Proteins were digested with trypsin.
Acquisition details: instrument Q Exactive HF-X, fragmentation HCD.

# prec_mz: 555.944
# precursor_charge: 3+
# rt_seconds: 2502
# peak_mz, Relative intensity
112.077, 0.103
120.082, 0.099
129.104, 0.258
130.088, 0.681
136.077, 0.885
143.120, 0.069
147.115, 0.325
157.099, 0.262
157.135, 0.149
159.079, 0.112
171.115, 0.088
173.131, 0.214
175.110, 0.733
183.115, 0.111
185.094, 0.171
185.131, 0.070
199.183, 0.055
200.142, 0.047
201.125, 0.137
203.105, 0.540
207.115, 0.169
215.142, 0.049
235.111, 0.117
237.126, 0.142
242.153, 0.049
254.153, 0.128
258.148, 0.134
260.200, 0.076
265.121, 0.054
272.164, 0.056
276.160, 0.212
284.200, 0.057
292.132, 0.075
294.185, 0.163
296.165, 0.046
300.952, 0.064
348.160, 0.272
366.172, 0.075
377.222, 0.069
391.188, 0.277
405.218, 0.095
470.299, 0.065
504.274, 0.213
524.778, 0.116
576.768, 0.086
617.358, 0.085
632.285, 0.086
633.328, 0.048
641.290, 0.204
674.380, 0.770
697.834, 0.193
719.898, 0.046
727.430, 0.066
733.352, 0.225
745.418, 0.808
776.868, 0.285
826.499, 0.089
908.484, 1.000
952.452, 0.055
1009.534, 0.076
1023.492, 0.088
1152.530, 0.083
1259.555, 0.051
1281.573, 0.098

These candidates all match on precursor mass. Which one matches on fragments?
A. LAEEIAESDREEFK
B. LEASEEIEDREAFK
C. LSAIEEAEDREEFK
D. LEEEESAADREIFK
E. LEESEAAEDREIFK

Selected: C, LSAIEEAEDREEFK.

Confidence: secure
Identified fragments:
* 147.115 = y1
* 294.185 = y2
* 952.452 = y7
* 1023.492 = y8
* 1152.530 = y9
* 576.768 = y9^2+
* 1281.573 = y10
* 641.290 = y10^2+
* 697.834 = y11^2+
* 733.352 = y12^2+
* 776.868 = y13^2+
* 201.125 = b2
* 272.164 = b3
* 129.104 = y1-H2O
* 130.088 = y1-NH3
* 405.218 = y3-H2O
* 632.285 = y10-H2O^2+
* 183.115 = b2-H2O
* 254.153 = b3-H2O
* 173.131 = a2
* 120.082 = imm F
Likely also present: TTYAGLIDEK, charge 2, m/z 555.79; its peaks: b2 203.105, y2 276.160, b3 366.172, y3 391.188, y4 504.274, y5 617.358, y6 674.380, y7 745.418, y8 908.484, y9 1009.534